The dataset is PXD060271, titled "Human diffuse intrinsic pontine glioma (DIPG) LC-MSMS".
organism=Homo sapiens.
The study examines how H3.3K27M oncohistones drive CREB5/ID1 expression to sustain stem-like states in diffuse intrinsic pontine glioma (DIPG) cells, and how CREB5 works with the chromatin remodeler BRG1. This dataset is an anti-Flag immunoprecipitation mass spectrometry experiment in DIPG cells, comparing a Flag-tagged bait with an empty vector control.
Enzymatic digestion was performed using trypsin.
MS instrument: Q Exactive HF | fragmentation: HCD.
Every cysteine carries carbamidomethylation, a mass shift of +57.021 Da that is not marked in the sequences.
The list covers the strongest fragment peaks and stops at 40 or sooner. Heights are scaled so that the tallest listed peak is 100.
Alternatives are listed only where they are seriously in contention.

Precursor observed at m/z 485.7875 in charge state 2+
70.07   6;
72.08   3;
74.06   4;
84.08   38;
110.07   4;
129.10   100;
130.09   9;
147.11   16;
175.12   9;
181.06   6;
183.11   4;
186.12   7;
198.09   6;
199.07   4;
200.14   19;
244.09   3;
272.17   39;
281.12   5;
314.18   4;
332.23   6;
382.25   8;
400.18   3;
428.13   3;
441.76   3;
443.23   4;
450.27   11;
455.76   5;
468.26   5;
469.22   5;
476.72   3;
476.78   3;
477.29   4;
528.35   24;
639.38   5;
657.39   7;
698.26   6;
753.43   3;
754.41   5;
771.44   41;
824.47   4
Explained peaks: 70.07 = imm(P), 72.08 = imm(V), 84.08 = imm(K-NH3), 129.10 = y1-H2O, 130.09 = y1-NH3, 147.11 = y1, 183.11 = b2-NH3, 200.14 = b2, 314.18 = b3, 332.23 = y3, 382.25 = int(PVGK), 441.76 = y8-NH3²⁺, 443.23 = b4, 450.27 = y8²⁺, 476.78 = p-H2O²⁺, 528.35 = y5, 639.38 = y6-H2O, 657.39 = y6, 753.43 = y7-H2O, 754.41 = y7-NH3, 771.44 = y7, 824.47 = b8
Leading candidate: AKNEPVGKK (confidence 0.99)
Chemical formula: C42H75N13O13 | Monoisotopic mass: 969.5607 Da | Precursor mass error: -0.3 ppm | Intensity explained: 73% | Source protein: Scaffold attachment factor B1 (SAFB, Q15424) | Neutral mass: 969.560 Da | Order not shown by the fragments: P5-V6, G7-K8